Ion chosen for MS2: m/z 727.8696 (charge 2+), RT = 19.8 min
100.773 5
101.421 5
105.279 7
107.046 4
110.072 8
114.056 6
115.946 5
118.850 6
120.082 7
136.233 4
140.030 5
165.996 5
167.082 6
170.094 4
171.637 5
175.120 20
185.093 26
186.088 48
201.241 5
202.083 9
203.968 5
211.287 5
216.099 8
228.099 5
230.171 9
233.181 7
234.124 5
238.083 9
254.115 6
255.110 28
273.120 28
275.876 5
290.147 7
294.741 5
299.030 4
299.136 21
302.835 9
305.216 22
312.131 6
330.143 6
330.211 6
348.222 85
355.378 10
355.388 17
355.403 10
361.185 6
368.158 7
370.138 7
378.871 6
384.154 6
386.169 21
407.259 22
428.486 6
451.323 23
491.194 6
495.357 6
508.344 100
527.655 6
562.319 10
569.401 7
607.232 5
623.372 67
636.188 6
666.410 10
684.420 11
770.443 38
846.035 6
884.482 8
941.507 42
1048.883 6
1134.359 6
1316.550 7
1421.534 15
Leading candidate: (+42.01)-AANSQGNFDGK(+304.21)
ID confidence: 99%
Other candidates: none close
Chemical formula: C55[13C]7H96N16[15N]2O22; Bond coverage: 10 of 10; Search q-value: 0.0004; From protein: FUN14 domain-containing protein 2 (Fundc2, Q9D6K8); Location: 2-12; Precursor neutral mass: 1453.725 Da
Peak identities:
m/z 114.06: b1
m/z 120.08: F immonium
m/z 167.08: b2-H2O
m/z 185.09: b2
m/z 255.11: int. ANS-H2O
m/z 273.12: int. ANS
m/z 299.14: b3
m/z 305.22: tag ion
m/z 312.13: int. NSQ-H2O
m/z 330.14: int. NSQ
m/z 368.16: b4-H2O
m/z 386.17: b4
m/z 451.32: y1
m/z 508.34: y2
m/z 623.37: y3
m/z 770.44: y4
m/z 884.48: y5
m/z 941.51: y6

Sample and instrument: Organism: Mus musculus. Recorded for this sample: run type: fraction series; material: white adipose tissue; fraction: basic pH reverse phase fraction 12. Protease: trypsin. Fragmentation by HCD; spectra measured on Q Exactive HF.